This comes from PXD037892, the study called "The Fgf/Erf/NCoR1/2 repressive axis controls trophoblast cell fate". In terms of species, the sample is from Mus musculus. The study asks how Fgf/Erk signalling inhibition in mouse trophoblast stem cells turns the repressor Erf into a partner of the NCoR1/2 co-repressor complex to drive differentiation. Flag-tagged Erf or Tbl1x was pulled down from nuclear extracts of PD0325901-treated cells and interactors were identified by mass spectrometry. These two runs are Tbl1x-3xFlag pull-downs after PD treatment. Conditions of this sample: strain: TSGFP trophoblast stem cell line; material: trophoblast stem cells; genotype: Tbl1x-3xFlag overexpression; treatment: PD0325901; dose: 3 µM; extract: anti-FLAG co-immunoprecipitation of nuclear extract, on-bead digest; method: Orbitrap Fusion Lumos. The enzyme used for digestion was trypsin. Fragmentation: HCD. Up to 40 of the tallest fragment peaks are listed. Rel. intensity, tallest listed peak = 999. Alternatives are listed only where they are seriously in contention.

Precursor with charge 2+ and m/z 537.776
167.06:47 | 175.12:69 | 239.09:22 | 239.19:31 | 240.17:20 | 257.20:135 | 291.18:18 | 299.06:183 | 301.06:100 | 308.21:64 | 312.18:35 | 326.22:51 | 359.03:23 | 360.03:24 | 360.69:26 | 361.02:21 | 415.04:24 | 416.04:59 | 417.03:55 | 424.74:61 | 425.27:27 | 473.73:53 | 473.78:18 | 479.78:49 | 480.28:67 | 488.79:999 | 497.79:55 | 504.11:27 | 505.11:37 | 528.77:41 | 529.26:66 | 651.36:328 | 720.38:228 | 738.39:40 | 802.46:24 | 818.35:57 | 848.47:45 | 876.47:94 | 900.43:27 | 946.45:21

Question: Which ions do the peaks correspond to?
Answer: y1 +R = 175.12 | y5 = 651.36 | y6 +S(+79.97) = 818.35 | y7 +K = 946.45 | y7 2+ = 473.73 | b2 +KK = 257.20 | b7 = 900.43 | y6-H3PO4 = 720.38 | y6-H3PO4 2+ = 360.69 | y7-H3PO4 = 848.47 | y7-H3PO4 2+ = 424.74 | b2-H2O = 239.19 | b2-NH3 = 240.17 | b3-H3PO4 = 326.22 | b7-H3PO4 = 802.46 | prec-H3PO4 2+ = 488.79 | prec-H2O 2+ = 528.77 | prec-NH3 2+ = 529.26

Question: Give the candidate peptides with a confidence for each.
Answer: KKS(+79.97)HEPLR
Match confidence: high
Other contenders: -

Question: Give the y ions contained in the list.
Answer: y1, y5, y6 and y7.

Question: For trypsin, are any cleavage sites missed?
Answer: The count is 2, after K1 and K2.

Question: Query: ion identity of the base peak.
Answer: m/z 488.79 represents prec-H3PO4 2+, namely the whole peptide after loss of phosphoric acid.